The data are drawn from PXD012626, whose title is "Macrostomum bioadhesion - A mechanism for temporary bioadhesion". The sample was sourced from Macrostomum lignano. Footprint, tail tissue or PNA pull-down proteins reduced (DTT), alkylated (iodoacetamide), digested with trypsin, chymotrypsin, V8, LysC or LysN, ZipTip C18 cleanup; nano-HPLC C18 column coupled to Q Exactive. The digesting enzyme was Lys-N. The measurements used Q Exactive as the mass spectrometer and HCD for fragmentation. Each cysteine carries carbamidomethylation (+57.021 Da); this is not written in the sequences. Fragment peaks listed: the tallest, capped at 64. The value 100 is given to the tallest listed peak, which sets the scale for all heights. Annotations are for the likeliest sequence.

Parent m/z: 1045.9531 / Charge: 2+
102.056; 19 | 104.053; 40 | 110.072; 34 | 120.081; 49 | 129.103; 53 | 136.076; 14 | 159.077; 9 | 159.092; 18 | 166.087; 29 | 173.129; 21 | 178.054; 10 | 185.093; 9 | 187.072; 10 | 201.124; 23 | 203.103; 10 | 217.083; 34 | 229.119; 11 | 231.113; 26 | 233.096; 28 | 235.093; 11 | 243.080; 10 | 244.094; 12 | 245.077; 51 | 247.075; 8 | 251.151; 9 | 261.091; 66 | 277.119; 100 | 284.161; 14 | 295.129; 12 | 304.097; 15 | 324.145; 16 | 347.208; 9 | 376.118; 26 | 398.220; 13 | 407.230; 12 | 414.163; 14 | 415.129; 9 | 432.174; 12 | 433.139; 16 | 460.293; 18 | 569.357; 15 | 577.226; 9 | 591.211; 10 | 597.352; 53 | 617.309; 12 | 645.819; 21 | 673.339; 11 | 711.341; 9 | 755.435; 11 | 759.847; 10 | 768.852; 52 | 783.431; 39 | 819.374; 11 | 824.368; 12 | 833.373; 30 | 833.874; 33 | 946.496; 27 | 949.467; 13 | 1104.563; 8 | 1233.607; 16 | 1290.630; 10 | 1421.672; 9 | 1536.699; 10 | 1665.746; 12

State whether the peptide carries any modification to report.
Negative.

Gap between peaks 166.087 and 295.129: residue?
That is a gap of 129.042, so it matches glutamate (E) (residue mass 129.043).

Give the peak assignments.
166.09,y1
295.13,y2
347.21,b3
460.29,b4
597.35,b5
783.43,b6
946.50,b7
1104.56,b9
1233.61,b10
617.31,b10²⁺
1290.63,b11
645.82,b11²⁺
1421.67,b12
711.34,b12²⁺
1536.70,b13
768.85,b13²⁺
1665.75,b14
833.37,b14²⁺
277.12,y2-H2O
759.85,b13-H2O²⁺
824.37,b14-H2O²⁺
569.36,a5
755.44,a6
159.08,int(TG)
187.07,int(GE)
217.08,int(DE-CO)
233.10,int(EM-CO)
243.08,int(EM-H2O)
244.09,int(GEG)
245.08,int(DE)
247.08,int(MD)
251.15,int(LH)
261.09,int(EM)
304.10,int(GMD)
324.15,int(HW)
376.12,int(MDE)
398.22,int(FLH)
433.14,int(EGMD)
102.06,Imm-E
104.05,Imm-M
110.07,Imm-H
120.08,Imm-F
136.08,Imm-Y
159.09,Imm-W
833.87,b14²⁺ M+1

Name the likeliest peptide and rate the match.
KAFLHWYTGEGMDEMEF - confident

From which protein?
Tubulin domain-containing protein (A0A1I8JKM0), residues 1072 to 1088; it is shared, with other genes numbering 30.

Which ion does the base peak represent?
The peak at m/z 277.119 comes from y2-H2O, that is, the last 2 residues (EF), charge 1+ after loss of water.

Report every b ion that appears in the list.
b3, b4, b5, b6, b7, b9, b10, b11, b12, b13 and b14.